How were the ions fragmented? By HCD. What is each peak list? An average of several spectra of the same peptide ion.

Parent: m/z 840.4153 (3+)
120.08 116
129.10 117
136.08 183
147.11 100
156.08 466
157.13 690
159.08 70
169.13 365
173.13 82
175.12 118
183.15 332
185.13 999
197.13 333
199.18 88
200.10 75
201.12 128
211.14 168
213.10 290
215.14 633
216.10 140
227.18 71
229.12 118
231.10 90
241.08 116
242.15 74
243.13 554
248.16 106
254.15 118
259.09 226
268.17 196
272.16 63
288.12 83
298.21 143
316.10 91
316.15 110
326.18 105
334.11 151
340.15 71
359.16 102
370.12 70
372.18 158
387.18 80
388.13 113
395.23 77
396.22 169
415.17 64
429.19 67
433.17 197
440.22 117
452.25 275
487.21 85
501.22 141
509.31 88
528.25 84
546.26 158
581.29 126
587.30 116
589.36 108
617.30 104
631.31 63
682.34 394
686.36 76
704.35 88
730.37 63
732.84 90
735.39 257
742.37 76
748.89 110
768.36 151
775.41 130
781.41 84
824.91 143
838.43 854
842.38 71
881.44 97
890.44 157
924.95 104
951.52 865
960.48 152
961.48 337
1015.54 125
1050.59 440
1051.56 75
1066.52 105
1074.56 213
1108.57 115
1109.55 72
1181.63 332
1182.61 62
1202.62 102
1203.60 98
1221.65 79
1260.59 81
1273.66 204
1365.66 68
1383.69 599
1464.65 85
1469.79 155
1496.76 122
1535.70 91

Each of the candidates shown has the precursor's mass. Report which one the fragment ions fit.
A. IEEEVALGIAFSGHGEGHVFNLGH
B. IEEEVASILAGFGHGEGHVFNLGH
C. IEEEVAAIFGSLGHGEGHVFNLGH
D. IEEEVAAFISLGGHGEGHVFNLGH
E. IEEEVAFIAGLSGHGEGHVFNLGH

It's B: IEEEVASILAGFGHGEGHVFNLGH. Per candidate, the matched b and y ions number 16 for A, 23 for B, 17 for C, 18 for D and 16 for E.

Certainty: 0.99
Ions assigned: 215.14: a2; 243.13: b2; 156.08: y1; 213.10: y2; 1074.56: y21(2+); 372.18: b3; 960.48: y19(2+); 768.36: y15(2+); 824.91: y16(2+); 298.21: int ILA; 501.22: b4; 254.15: int ASI-H2O; 440.22: y4; 587.30: y5; 120.08: Imm-F; 388.13: int EEE; 1066.52: y10; 326.18: y3; 924.95: y18(2+); 1203.60: y11; 881.44: y17(2+); 1535.70: y15; 732.84: y14(2+); 704.35: y13(2+); 1464.65: y14; 487.21: int EEEV; 1260.59: y12; 387.18: int EVAS; 686.36: y6; 242.15: int LAG; 370.12: int EEE-H2O; 272.16: int ASI; 1182.61: b23(2+)